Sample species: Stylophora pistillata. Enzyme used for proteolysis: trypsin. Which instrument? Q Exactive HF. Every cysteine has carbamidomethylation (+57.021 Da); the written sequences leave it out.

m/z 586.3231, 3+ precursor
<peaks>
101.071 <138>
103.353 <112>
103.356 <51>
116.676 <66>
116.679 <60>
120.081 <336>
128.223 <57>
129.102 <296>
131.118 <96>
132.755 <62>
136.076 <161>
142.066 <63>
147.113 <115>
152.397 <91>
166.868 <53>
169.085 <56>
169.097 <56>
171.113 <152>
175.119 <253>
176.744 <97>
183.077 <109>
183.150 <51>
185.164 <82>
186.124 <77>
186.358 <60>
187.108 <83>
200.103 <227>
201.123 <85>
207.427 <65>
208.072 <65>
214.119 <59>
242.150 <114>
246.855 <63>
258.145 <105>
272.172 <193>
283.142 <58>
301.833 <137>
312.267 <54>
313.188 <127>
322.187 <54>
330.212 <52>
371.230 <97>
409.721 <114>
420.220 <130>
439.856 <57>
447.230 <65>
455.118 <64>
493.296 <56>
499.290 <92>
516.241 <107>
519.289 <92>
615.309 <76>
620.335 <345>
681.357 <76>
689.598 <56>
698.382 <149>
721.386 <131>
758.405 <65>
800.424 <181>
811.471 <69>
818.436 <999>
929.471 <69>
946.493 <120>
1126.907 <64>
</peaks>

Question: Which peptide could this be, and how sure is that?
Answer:
- AQLQSGLIQPTTVTSGR - 99%

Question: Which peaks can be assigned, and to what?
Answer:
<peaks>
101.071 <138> imm Q
103.353 <112> unassigned
103.356 <51> unassigned
116.676 <66> unassigned
116.679 <60> unassigned
120.081 <336> unassigned
128.223 <57> unassigned
129.102 <296> unassigned
131.118 <96> unassigned
132.755 <62> unassigned
136.076 <161> unassigned
142.066 <63> unassigned
147.113 <115> unassigned
152.397 <91> unassigned
166.868 <53> unassigned
169.085 <56> unassigned
169.097 <56> unassigned
171.113 <152> internal GL
175.119 <253> y1
176.744 <97> unassigned
183.077 <109> b2-NH3
183.150 <51> unassigned
185.164 <82> unassigned
186.124 <77> unassigned
186.358 <60> unassigned
187.108 <83> unassigned
200.103 <227> b2
201.123 <85> internal TV
207.427 <65> unassigned
208.072 <65> unassigned
214.119 <59> unassigned
242.150 <114> internal QL
246.855 <63> unassigned
258.145 <105> internal SGL
272.172 <193> unassigned
283.142 <58> unassigned
301.833 <137> unassigned
312.267 <54> unassigned
313.188 <127> b3
322.187 <54> unassigned
330.212 <52> unassigned
371.230 <97> internal SGLI
409.721 <114> y8++
420.220 <130> y4
439.856 <57> unassigned
447.230 <65> unassigned
455.118 <64> unassigned
493.296 <56> unassigned
499.290 <92> unassigned
516.241 <107> unassigned
519.289 <92> y5
615.309 <76> unassigned
620.335 <345> y6
681.357 <76> b7-NH3
689.598 <56> unassigned
698.382 <149> b7
721.386 <131> y7
758.405 <65> unassigned
800.424 <181> y8-H2O
811.471 <69> b8
818.436 <999> y8
929.471 <69> y9-NH3
946.493 <120> y9
1126.907 <64> unassigned
</peaks>

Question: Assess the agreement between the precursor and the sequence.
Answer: The error is -0.3 ppm, given a calculated m/z of 586.3232.

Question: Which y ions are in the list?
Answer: y1, y4, y5, y6, y7, y8 and y9.